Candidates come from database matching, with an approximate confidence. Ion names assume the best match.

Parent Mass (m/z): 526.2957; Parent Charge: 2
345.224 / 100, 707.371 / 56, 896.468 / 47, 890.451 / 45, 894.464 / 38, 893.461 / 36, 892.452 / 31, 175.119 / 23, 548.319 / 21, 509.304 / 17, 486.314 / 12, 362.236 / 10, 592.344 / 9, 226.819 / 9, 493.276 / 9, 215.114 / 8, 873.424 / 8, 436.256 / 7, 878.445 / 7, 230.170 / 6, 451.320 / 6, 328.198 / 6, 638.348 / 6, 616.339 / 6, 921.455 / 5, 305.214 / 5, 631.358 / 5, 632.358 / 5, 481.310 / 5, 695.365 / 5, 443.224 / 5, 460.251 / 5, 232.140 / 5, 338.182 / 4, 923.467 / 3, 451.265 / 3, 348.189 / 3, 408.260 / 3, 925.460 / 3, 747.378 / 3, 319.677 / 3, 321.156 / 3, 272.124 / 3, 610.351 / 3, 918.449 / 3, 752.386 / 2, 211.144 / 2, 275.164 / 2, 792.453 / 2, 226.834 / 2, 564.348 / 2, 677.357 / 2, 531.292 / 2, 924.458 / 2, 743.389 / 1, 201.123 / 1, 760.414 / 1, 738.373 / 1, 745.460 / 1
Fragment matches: 175.119 = y1 | 232.140 = y2 | 345.224 = y3 | 460.251 = y4 | 616.339 = y6 | 436.256 = b1 | 493.276 = b2 | 592.344 = b3 | 707.371 = b4 | 215.114 = y2-NH3 | 328.198 = y3-NH3 | 443.224 = y4-NH3 | 408.260 = a1 | 564.348 = a3 | 272.124 = int(GVD) | 305.214 = intact tag
Sequence: [TMTpro]-MGVDLGR
Match confidence: secure
Next best: -
Molecular formula: C38[13C]7H79N11[15N]2O13S; Cleavages seen: 6 of 6; Source protein: Pyruvate, phosphate dikinase (ppdK, Q6MNT6); Measured neutral mass: 1050.577 Da; Order taken from the database: none
Further peaks fit a co-eluting peptide: [TMTpro]-GFEGGQM[Oxidation]PLYR (3+, m/z 525.60): 338.182 = y2 | 451.265 = y3 | 509.304 = b2 | 548.319 = y4 | 638.348 = b3 | 695.365 = b4 | 752.386 = b5

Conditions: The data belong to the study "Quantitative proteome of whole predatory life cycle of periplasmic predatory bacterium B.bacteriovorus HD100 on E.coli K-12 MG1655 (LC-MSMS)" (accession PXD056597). Sample source (organism): Bdellovibrio bacteriovorus HD100. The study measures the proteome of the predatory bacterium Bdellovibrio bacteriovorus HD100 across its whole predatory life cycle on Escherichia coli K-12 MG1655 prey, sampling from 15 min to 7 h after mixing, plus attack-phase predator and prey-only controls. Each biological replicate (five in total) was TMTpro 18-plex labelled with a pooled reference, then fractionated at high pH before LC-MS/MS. Experimental condition: strain: HD100 and K-12 MG1655; material: cell pellet; genotype: wild type; medium: Ca/HEPES buffer. Digest: trypsin. What were the spectra measured on? Orbitrap Fusion Lumos.